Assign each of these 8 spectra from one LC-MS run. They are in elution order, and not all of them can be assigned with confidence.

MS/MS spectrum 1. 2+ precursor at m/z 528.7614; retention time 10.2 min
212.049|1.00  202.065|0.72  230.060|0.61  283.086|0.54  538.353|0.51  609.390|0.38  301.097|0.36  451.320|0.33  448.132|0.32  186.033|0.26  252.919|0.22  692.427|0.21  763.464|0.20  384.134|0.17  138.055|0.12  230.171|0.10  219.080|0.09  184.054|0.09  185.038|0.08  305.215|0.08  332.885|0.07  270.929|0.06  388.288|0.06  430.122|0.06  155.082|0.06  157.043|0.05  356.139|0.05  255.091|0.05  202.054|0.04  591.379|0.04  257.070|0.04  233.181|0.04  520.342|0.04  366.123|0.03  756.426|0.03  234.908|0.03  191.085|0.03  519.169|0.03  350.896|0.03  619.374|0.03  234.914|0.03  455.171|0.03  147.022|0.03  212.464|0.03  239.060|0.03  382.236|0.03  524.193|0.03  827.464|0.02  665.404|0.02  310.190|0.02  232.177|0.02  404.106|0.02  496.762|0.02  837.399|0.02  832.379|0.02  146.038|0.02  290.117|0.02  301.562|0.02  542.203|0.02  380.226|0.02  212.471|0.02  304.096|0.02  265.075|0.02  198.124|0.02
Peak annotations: no ion series assigned
Proposed peptide: unidentified

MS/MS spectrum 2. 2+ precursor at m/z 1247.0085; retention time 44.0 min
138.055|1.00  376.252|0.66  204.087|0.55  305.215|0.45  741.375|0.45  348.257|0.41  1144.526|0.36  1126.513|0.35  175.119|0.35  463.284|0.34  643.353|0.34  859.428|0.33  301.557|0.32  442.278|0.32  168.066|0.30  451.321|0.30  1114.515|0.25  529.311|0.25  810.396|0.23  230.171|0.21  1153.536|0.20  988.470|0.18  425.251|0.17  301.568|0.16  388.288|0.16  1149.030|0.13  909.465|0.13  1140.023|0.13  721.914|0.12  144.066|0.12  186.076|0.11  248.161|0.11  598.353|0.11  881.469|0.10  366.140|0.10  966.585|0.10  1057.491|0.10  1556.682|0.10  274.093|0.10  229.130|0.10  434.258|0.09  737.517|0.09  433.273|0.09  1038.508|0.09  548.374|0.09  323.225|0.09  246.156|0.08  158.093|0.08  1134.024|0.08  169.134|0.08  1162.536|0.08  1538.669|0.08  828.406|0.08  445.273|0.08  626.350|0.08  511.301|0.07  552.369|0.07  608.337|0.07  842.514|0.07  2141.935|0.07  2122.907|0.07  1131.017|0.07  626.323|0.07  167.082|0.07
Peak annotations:
y1-NH3 158.093
y1 175.119
y2-NH3 229.130
y2 246.156
whole tag 305.215
a1 348.257
b1 376.252
y4-NH3 425.251
y4 442.278
b2-H2O 445.273
b2 463.284
y5-H2O 511.301
y5 529.311
a3 598.353
b3-H2O 608.337
y6-NH3 626.323
b3 626.350
y6 643.353
b4 741.375
b5-H3PO4 810.396
y8 859.428
b6-H3PO4 909.465
y9 988.470
b7-H3PO4 1038.508
y10-H3PO4 1057.491
y11-H3PO4 1144.526
b8-H3PO4 1153.536
Proposed peptide: (tmtpro)-ASYDS(ph)VEDSS(ph)ESENSPVAR - 90% / (tmtpro)-ASYDS(ph)VEDS(ph)SESENSPVAR - 5%
These differ only in where the modification sits.
Precursor mass error: +2.8 ppm; Backbone bonds with an ion: 11 of 18

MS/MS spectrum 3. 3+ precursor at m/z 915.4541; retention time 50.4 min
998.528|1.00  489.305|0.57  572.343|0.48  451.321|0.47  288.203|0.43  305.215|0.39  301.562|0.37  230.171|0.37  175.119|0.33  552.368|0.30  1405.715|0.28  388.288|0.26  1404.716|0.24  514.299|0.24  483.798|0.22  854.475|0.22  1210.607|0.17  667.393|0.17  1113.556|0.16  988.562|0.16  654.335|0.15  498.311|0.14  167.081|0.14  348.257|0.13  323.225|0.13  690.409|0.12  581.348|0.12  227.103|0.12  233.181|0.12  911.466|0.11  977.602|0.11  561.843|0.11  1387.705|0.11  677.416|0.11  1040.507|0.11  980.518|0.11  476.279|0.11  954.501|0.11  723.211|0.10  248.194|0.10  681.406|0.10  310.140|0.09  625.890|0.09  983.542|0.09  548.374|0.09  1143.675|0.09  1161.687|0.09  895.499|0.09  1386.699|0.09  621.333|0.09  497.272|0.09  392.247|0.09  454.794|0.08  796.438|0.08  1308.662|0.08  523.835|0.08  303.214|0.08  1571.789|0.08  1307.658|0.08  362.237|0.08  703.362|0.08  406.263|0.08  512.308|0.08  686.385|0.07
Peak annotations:
whole tag 305.215
y1 451.321
y2 548.374
y10²⁺ 703.362
b8 1210.607
y10-H2O 1387.705
y10 1405.715
Proposed peptide: (tmtpro)-M(ox)TC(cam)SLLPSEQSSGAS(ph)FLPK(tmtpro) - 20% / (tmtpro)-M(ox)TC(cam)SLLPSEQS(ph)SGASFLPK(tmtpro) - 10% / (tmtpro)-M(ox)TC(cam)SLLPSEQSS(ph)GASFLPK(tmtpro) - 10% / another sequence or form - 60%
These differ only in where the modification sits.

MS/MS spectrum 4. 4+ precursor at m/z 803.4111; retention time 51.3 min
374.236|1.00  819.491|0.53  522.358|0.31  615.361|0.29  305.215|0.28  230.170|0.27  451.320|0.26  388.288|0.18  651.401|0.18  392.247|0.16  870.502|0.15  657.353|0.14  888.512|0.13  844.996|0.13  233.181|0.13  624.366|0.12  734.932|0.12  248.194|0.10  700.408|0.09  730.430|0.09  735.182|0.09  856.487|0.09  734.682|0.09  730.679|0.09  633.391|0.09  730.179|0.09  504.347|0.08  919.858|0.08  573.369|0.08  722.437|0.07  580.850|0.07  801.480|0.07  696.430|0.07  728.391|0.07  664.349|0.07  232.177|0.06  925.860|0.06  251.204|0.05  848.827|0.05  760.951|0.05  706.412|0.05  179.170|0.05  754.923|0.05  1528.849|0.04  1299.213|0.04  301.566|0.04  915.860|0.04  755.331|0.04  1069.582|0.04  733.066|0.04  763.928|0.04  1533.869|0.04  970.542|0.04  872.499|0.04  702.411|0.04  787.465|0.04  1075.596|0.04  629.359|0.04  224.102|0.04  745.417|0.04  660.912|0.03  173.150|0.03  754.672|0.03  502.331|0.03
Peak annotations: no ion series assigned
Proposed peptide: no reliable match

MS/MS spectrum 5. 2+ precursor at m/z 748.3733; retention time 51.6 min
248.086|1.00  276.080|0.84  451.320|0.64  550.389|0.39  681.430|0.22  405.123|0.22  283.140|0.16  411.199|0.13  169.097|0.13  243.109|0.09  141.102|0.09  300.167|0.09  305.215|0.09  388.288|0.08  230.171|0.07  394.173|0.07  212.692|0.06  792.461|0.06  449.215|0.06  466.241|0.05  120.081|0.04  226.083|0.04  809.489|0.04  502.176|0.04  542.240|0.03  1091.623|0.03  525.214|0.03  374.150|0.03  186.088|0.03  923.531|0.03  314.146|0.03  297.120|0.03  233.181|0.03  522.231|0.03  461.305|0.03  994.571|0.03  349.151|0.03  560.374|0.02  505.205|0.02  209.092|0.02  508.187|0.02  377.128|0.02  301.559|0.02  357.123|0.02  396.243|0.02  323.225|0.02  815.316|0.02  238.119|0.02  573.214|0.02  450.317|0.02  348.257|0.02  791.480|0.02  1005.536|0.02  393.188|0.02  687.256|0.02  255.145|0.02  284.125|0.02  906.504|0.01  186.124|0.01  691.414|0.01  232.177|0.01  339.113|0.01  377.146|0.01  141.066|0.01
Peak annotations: no ion series assigned
Proposed peptide: no reliable match

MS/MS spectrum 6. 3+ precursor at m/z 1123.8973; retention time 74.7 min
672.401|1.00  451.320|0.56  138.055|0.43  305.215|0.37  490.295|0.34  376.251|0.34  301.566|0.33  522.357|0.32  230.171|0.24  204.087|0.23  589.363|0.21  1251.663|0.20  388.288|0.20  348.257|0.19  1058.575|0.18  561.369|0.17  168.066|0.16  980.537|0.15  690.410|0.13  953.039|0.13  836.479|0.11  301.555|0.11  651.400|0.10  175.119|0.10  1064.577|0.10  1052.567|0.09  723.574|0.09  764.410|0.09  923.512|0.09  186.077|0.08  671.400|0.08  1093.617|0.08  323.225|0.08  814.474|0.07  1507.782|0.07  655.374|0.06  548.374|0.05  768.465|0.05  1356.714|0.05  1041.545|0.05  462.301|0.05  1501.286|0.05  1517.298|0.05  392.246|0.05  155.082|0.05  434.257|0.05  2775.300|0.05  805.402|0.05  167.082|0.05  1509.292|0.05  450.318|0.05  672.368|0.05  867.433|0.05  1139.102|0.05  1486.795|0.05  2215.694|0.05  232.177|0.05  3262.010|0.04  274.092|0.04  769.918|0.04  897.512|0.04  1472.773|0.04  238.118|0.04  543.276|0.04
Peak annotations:
whole tag 305.215
a1 348.257
b1 376.251
y1 451.320
a2 462.301
b2 490.295
y2 522.357
int PTTTAA 543.276
a3 561.369
b3 589.363
y3 651.400
b4-H3PO4 672.401
y13²⁺ 769.918
y5 836.479
b5 867.433
b6-H3PO4 897.512
y6 923.512
y16²⁺ 953.039
y7 980.537
y18-NH3²⁺ 1052.567
y8 1093.617
y20-H3PO4²⁺ 1139.102
y22-H3PO4²⁺ 1251.663
Proposed peptide: (tmtpro)-ANVT(ph)PQS(ph)SSELRPTTTAALGSGQEAK(tmtpro) - 30% / (tmtpro)-ANVT(ph)PQSS(ph)SELRPTTTAALGSGQEAK(tmtpro) - 30% / (tmtpro)-ANVT(ph)PQSSS(ph)ELRPTTTAALGSGQEAK(tmtpro) - 25% / another sequence or form - 15%
These differ only in where the modification sits.

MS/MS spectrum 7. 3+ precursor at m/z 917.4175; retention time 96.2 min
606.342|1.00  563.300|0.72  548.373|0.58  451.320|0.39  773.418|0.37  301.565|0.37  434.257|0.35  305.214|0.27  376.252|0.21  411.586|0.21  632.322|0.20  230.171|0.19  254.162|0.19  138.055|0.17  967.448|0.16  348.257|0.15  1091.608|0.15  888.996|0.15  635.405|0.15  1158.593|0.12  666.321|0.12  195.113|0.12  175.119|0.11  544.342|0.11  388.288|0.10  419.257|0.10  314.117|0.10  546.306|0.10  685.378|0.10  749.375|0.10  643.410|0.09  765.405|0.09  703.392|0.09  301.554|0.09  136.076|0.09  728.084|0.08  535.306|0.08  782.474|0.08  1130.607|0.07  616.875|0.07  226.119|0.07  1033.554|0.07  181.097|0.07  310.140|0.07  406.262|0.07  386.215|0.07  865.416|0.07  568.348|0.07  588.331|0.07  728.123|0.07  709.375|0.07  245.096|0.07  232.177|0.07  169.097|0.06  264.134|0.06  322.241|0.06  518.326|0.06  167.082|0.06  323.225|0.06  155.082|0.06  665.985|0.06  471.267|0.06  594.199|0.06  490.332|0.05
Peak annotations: no ion series assigned
Proposed peptide: none found

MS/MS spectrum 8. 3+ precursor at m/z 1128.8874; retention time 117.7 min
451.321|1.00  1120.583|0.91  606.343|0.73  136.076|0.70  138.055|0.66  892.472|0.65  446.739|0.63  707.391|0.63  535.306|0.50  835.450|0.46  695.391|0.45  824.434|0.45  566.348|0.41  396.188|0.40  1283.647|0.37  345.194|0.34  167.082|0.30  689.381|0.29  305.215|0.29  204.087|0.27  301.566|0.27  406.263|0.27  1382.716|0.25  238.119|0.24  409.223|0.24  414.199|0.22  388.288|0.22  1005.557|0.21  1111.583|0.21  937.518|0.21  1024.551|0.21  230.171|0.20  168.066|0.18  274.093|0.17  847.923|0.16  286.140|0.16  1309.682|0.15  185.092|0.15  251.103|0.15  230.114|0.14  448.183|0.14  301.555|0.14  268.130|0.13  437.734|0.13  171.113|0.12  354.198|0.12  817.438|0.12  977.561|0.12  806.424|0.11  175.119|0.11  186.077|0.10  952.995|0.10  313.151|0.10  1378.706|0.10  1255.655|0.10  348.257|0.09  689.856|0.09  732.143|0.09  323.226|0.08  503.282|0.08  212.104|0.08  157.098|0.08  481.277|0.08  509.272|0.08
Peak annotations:
Y immonium 136.076
int PS-CO 157.098
int PS-H2O 167.082
int GL 171.113
int PS 185.092
int TQ-H2O 212.104
int TQ 230.114
int GLD 286.140
whole tag 305.215
int PSAG 313.151
b1 406.263
int QGLD 414.199
y1 451.321
b2 535.306
y2 566.348
b3 606.343
b4-H2O 689.381
y10-H3PO4²⁺ 689.856
y3 695.391
b4 707.391
y4-H2O 806.424
b5-H2O 817.438
y4 824.434
b5 835.450
b6 892.472
y5 937.518
y16-H3PO4²⁺ 952.995
a7 977.561
b7 1005.557
y6 1024.551
y7 1111.583
b8 1120.583
a9 1255.655
b9 1283.647
y9 1309.682
y10-H3PO4 1378.706
b10 1382.716
Proposed peptide: (tmtpro)-TEATQGLDYVPSAGTIS(ph)PTSSLEEDK(tmtpro) - 85% / another sequence or form - 15%
Precursor mass error: -3.4 ppm; Backbone bonds with an ion: 18 of 25

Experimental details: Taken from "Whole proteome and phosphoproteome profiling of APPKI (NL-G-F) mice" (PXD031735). Sample organism: Mus musculus. Sample conditions: material: brain. Cleavage enzyme: trypsin. Tandem mass spectra were obtained on Q Exactive HF by means of HCD fragmentation.